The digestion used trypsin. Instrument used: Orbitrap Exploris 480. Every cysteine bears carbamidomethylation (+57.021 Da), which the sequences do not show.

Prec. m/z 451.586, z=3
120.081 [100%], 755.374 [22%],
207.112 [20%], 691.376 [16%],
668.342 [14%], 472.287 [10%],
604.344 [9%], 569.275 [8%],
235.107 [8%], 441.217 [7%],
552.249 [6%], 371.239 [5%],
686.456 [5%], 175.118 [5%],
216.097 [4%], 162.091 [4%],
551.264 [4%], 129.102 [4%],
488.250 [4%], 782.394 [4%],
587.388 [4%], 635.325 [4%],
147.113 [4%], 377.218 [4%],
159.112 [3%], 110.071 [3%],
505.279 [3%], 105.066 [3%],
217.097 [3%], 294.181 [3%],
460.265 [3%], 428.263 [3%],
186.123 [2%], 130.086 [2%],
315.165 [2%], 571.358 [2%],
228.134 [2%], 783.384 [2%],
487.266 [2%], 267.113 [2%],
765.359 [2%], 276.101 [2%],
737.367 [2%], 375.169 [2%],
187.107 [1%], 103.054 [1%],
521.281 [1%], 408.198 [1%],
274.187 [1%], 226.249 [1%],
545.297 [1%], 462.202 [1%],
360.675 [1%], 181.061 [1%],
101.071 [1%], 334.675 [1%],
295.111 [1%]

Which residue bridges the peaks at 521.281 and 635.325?
Peak-to-peak difference 114.044; matches asparagine (N), residue mass 114.043.

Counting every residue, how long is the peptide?
The peptide has 12 residues.

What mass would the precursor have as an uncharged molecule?
1351.736 Da, found by subtracting 1.00728 from the m/z and multiplying the difference by 3.

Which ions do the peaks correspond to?
120.081 imm(F), 472.287 y4, 371.239 y3, 175.118 y1, 782.394 b7, 635.325 b6, 110.071 imm(H), 186.123 y3^2+, 571.358 y5, 228.134 y4-NH3^2+, 521.281 b5, 408.198 b4, 274.187 y2

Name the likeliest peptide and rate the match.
{"NVHGINFVTPVR": 0.99}

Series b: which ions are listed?
b4, b5, b6 and b7.

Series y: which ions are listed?
y1, y2, y3, y4 and y5.

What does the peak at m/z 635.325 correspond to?
m/z 635.325 is due to b6, that is, the first 6 residues (NVHGIN), charge 1+.

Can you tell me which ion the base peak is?
At m/z 120.081 the ion is imm(F), which denotes the immonium ion of phenylalanine.